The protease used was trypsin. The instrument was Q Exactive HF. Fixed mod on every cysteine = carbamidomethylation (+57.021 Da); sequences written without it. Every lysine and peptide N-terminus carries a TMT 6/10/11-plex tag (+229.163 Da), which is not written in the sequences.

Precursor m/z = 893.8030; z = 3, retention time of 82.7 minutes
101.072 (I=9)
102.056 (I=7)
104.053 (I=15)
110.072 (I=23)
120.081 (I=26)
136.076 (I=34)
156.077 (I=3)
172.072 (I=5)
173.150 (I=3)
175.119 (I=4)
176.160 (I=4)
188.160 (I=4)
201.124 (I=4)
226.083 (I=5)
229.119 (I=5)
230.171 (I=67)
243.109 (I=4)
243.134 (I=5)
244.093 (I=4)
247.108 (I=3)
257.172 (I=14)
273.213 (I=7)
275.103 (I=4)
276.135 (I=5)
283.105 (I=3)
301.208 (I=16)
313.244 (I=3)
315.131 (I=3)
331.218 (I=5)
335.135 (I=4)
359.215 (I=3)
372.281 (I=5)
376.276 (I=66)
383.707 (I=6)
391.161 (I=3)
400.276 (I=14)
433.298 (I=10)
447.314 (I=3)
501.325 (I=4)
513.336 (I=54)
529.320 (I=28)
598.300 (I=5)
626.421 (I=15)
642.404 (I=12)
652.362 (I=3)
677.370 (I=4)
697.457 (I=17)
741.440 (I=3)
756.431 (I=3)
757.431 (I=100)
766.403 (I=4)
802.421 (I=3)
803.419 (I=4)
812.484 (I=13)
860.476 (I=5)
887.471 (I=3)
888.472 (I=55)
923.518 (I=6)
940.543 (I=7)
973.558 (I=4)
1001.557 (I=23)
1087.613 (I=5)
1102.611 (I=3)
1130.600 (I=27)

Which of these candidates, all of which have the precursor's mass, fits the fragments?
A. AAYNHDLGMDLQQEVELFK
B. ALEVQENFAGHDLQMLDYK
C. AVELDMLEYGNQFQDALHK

C (AVELDMLEYGNQFQDALHK).

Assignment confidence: 99%
Peaks accounted for: 101.072 (Imm-Q); 102.056 (Imm-E); 104.053 (Imm-M); 110.072 (Imm-H); 120.081 (Imm-F); 136.076 (Imm-Y); 172.072 (internal GN); 201.124 (internal VE-CO); 229.119 (internal VE); 230.171 (cleaved tag); 243.109 (internal NQ); 243.134 (internal EL); 244.093 (internal QD); 257.172 (y2²⁺); 273.213 (a1); 276.135 (internal QF); 301.208 (b1); 315.131 (internal QDA); 335.135 (internal YGN); 372.281 (a2); 376.276 (y1); 391.161 (internal FQD); 400.276 (b2); 501.325 (a3); 513.336 (y2); 529.320 (b3); 626.421 (y3); 642.404 (b4); 697.457 (y4); 757.431 (b5); 766.403 (y11-H2O²⁺); 812.484 (y5); 860.476 (a6); 888.472 (b6); 923.518 (y6-NH3); 940.543 (y6); 973.558 (a7); 1001.557 (b7); 1087.613 (y7); 1102.611 (a8); 1130.600 (b8)